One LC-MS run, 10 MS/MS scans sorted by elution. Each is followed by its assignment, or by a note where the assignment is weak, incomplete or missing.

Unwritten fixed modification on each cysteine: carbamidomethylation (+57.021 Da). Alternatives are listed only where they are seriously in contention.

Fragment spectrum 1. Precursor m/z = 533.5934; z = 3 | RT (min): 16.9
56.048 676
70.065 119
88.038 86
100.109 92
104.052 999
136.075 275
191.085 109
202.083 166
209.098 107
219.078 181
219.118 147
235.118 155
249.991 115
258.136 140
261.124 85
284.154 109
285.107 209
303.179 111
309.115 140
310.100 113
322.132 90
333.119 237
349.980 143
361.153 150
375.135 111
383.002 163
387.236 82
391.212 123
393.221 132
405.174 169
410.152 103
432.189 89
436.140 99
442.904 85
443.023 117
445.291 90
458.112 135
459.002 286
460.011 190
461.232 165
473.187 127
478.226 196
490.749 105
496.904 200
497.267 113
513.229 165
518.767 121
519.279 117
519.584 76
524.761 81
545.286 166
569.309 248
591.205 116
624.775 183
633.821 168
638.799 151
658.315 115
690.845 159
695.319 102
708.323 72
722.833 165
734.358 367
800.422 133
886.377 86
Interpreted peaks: {"445.291": "y3", "518.767": "y8++", "569.309": "y9++", "633.821": "y10++", "690.845": "y11++", "734.358": "y12++", "219.078": "b2", "333.119": "b3", "191.085": "a2", "70.065": "immonium P", "104.052": "immonium M", "136.075": "immonium Y"}
Best match: MSNETGYPHHK(carb)VR (very likely)
Molecular formula: C67H103N23O21S | Theoretical neutral mass: 1597.7420 Da | Precursor mass error: +10.3 ppm | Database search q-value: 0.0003 | Organism: Haloferax mediterranei

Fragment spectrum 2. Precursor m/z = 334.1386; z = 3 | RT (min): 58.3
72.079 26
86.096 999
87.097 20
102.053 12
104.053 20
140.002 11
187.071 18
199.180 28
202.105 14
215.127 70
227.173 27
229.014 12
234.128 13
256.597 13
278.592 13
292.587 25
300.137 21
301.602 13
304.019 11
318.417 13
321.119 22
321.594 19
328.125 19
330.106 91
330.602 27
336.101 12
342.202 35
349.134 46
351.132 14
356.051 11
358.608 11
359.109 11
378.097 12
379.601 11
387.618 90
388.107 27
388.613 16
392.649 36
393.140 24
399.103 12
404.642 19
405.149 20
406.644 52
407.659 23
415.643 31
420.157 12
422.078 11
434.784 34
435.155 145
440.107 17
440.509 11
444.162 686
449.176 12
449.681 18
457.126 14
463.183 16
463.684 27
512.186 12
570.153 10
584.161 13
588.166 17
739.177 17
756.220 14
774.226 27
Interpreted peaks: {"457.126": "y4", "588.166": "y5", "774.226": "y7", "227.173": "b2", "342.202": "b3", "187.071": "y2-H2O", "570.153": "y5-H2O", "756.220": "y7-H2O", "199.180": "a2", "72.079": "immonium V", "86.096": "immonium L/I", "104.053": "immonium M"}
Best match: LLDAMDVEG, carrying a calcium ion in place of two protons (+37.947 Da) at an undetermined site (toss-up)

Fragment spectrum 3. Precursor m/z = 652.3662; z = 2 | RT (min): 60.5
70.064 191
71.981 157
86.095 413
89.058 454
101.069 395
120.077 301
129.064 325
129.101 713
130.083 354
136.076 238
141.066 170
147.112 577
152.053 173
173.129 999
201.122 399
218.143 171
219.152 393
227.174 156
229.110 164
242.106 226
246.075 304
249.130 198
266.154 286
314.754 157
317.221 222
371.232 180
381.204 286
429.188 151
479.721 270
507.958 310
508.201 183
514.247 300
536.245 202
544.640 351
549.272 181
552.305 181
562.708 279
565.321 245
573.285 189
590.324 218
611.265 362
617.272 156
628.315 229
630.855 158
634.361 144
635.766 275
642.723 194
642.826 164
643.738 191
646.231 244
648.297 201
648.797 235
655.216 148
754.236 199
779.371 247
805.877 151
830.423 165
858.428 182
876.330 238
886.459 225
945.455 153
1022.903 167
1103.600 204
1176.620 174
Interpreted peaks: none made
Best match: unassigned

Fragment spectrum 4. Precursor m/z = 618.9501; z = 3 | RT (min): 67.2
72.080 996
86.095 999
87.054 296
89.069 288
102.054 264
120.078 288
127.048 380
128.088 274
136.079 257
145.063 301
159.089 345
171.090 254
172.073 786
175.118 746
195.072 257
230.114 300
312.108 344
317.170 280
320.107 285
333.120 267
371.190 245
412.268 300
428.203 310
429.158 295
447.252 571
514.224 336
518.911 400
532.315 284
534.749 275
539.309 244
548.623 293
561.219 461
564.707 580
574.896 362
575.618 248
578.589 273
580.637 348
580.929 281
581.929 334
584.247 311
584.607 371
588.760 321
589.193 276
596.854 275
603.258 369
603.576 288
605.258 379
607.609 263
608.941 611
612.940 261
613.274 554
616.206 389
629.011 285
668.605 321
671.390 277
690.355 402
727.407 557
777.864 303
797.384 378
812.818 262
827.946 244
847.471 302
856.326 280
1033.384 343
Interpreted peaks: {"175.118": "y1", "727.407": "y6", "777.864": "y14++", "518.911": "y14+++", "580.929": "y16+++", "172.073": "b2", "856.326": "b8", "87.054": "a1", "612.940": "precursor-H2O+++", "613.274": "precursor-NH3+++", "72.080": "immonium V", "86.095": "immonium L/I", "102.054": "immonium E", "120.078": "immonium F"}
Best match: NGEGIEAFQGSPVENLR, carrying a calcium ion in place of two protons (+37.947 Da) at an undetermined site (long shot)

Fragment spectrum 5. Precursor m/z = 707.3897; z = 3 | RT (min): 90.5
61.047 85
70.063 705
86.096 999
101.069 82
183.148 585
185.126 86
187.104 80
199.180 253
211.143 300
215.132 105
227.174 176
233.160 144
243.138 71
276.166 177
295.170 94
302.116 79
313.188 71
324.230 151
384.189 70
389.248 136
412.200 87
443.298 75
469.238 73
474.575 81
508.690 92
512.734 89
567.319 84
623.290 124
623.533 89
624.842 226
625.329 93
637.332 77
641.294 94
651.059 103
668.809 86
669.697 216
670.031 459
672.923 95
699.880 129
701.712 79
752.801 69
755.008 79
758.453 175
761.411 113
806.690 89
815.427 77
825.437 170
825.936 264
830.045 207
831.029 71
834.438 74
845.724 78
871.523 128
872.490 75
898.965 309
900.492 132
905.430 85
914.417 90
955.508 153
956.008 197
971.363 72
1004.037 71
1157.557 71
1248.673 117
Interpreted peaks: {"1248.673": "y11", "624.842": "y11++", "825.437": "y16++", "898.965": "y17++", "955.508": "y18++", "1004.037": "y19++", "669.697": "y19+++", "211.143": "b2", "324.230": "b3", "872.490": "b9", "183.148": "a2", "701.712": "precursor-NH3+++", "313.188": "internal ALQ", "70.063": "immonium P", "86.096": "immonium L/I", "670.031": "y19+++ 13C", "825.936": "y16++ 13C", "956.008": "y18++ 13C"}
Best match: LPIFSGSGLPHN(deam)DLALQIAR (toss-up); LPIFSGSGLPHNDLALQ(deam)IAR (long shot)
Localization is not certain.

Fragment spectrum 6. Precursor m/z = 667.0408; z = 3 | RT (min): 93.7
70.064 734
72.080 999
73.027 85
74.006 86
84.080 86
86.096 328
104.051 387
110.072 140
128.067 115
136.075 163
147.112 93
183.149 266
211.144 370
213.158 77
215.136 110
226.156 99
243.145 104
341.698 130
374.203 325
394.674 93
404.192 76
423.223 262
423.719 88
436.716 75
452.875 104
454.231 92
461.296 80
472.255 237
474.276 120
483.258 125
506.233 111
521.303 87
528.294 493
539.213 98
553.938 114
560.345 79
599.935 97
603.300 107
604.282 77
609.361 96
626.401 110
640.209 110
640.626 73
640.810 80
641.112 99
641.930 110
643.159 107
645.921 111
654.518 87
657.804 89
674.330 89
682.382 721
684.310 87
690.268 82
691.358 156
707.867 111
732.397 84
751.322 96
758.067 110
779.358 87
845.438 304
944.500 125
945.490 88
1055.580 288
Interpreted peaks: {"147.112": "y1", "472.255": "y5", "682.382": "y7", "341.698": "y7++", "1055.580": "y10", "528.294": "y10++", "691.358": "b6", "845.438": "b8", "423.223": "b8++", "944.500": "b9", "707.867": "b13++", "603.300": "b5-NH3", "674.330": "b6-NH3", "183.149": "internal PL-CO", "211.144": "internal PL", "70.064": "immonium P", "72.080": "immonium V", "84.080": "immonium K-NH3", "86.096": "immonium L/I", "104.051": "immonium M", "136.075": "immonium Y"}
Best match: LK(carb)GMFAPGVPLYPLPGNGK (long shot)

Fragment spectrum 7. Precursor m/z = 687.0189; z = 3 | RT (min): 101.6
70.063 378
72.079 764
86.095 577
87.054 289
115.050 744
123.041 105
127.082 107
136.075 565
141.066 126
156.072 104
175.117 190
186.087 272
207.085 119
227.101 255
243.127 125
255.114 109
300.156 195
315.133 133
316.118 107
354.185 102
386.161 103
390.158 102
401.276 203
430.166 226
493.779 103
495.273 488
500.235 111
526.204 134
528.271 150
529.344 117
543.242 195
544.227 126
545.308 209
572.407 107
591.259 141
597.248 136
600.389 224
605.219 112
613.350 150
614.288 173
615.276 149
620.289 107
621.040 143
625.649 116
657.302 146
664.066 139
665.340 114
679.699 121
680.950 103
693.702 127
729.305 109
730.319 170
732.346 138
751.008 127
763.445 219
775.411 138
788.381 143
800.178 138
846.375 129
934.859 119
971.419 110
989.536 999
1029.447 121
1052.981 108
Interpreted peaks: {"175.117": "y1", "529.344": "y4", "600.389": "y5", "763.445": "y6", "989.536": "y8", "495.273": "y8++", "115.050": "b1", "186.087": "b2", "315.133": "b3", "543.242": "b5", "614.288": "b6", "729.305": "b7", "971.419": "b9", "87.054": "a1", "227.101": "internal PE", "300.156": "internal DLA", "70.063": "immonium P", "72.079": "immonium V", "86.095": "immonium L/I", "136.075": "immonium Y"}
Best match: (carb)-AAEDLADIEVPEYAQIIR (very likely)
Molecular formula: C90H143N23O32 | Theoretical neutral mass: 2058.0269 Da | Precursor mass error: +3.8 ppm | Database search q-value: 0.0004 | Organism: Haloferax mediterranei

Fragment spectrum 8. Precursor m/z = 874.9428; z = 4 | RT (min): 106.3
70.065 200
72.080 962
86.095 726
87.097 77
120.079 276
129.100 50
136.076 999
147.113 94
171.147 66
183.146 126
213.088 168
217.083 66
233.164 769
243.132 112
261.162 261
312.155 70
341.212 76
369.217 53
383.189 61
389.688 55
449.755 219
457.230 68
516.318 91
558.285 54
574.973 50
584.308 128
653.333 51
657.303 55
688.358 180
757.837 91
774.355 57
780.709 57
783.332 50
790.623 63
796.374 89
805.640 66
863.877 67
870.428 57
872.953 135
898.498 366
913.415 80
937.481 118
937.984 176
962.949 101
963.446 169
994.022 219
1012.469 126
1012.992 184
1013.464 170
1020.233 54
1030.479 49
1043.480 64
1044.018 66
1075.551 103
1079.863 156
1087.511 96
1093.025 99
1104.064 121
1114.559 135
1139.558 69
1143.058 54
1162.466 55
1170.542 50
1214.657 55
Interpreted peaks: {"147.113": "y1", "516.318": "y5", "688.358": "y7", "898.498": "y9", "449.755": "y9++", "1114.559": "y11", "872.953": "y17++", "937.481": "y18++", "994.022": "y19++", "1075.551": "y20++", "1104.064": "y21++", "261.162": "b2", "233.164": "a2", "870.428": "precursor-H2O++++", "213.088": "internal PD", "217.083": "internal TD", "584.308": "internal PGTLTN", "70.065": "immonium P", "72.080": "immonium V", "86.095": "immonium L/I", "120.079": "immonium F", "136.076": "immonium Y", "87.097": "immonium L/I 13C", "937.984": "y18++ 13C"}
Best match: FIPGTLTNPDYAGYIEPDVVVVTDPIGDAQAVK and a sodium ion in place of a proton (+21.982 Da), position not fixed by the fragments (toss-up)

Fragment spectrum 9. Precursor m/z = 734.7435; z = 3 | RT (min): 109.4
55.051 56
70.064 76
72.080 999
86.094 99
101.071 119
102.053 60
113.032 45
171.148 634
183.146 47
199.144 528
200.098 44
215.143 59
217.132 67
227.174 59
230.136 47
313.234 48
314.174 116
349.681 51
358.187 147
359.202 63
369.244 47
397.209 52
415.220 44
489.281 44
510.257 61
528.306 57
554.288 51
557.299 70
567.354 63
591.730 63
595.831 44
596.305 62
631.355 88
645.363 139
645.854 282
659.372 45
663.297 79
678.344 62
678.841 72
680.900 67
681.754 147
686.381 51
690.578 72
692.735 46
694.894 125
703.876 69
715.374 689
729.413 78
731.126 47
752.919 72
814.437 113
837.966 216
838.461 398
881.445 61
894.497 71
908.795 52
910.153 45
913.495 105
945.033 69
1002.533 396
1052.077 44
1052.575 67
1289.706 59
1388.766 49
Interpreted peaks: none made
Best match: no confident match

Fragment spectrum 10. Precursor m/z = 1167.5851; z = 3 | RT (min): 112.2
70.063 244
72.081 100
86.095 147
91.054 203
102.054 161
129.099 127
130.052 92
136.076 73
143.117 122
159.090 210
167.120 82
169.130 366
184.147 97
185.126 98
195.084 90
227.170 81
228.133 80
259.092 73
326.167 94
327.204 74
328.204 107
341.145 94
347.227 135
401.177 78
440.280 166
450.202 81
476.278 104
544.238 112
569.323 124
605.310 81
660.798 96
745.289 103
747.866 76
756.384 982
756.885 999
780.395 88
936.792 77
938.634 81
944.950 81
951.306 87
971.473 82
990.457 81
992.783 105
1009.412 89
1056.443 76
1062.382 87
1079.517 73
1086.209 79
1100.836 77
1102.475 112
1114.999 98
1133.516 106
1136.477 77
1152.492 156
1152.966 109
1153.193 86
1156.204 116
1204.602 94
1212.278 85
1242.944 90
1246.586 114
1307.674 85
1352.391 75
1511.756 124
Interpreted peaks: {"347.227": "y3", "476.278": "y4", "605.310": "y5", "1511.756": "y13", "756.384": "y13++", "185.126": "b2", "327.204": "b4", "440.280": "b5", "569.323": "b6", "747.866": "y13-NH3++", "167.120": "b2-H2O", "341.145": "internal PEN", "401.177": "internal DVW", "544.238": "internal WLED", "70.063": "immonium P", "72.081": "immonium V", "86.095": "immonium L/I", "102.054": "immonium E", "136.076": "immonium Y", "159.090": "immonium W", "756.885": "y13++ 13C"}
Best match: LAAAIEDYDVWWLEDPVPPENLEVQEEVTK with an M+3 precursor (very likely)
Molecular formula: C160H237N35O53 | Theoretical neutral mass: 3496.6926 Da | Organism: Haloferax mediterranei

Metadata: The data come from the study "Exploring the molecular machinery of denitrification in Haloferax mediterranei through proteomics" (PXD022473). Species sampled: Haloferax mediterranei ATCC 33500. Recorded for this sample: strain: R-4 (ATCC 33500); material: membrane fraction (detergent micelles); genotype: wild type; treatment: anaerobic with 50 mM nitrate (denitrifying); time: 6 days anaerobic incubation; medium: 20% salt water with 0.5% yeast extract; extract: Triton X-100 solubilised membrane proteins; method: reversed-phase peptide LC, positive ESI QTOF, Auto MS/MS. Protein digestion was performed with trypsin. Frag. method: CID.